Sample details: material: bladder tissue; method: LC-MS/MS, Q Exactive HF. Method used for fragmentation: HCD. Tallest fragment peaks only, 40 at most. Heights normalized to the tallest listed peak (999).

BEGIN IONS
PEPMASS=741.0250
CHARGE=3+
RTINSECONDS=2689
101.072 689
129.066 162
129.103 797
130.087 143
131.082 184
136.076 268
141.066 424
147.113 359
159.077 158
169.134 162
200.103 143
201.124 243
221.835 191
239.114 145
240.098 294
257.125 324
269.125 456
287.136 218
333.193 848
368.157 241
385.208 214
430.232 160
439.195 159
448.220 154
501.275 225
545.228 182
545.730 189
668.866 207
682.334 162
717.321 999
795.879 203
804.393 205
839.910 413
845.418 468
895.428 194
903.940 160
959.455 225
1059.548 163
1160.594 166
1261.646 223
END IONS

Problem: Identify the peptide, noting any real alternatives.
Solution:
#1 GTQQQAQSMTTTIKPGDDWK, probability 99%

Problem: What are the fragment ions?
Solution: 101.07 [immonium Q]; 129.10 [y1-H2O]; 130.09 [y1-NH3]; 131.08 [a2]; 141.07 [b2-H2O]; 147.11 [y1]; 159.08 [b2]; 200.10 [internal QA]; 257.13 [internal QQ]; 269.13 [b3-H2O]; 287.14 [b3]; 333.19 [y2]; 448.22 [y3]; 717.32 [y6]; 795.88 [y14-NH3²⁺]; 804.39 [y14²⁺]; 839.91 [y15²⁺]; 845.42 [y7]; 895.43 [y16-NH3²⁺]; 903.94 [y16²⁺]; 959.46 [y17-NH3²⁺]; 1059.55 [y9]; 1160.59 [y10]; 1261.65 [y11]

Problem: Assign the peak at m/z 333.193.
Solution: Peak at m/z 333.193, assigned y2: the last 2 residues (WK), charge 1+.

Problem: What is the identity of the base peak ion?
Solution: m/z: 717.321 | Ion: y6 | Description: the last 6 residues (PGDDWK), charge 1+

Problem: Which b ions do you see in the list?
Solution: b2 and b3.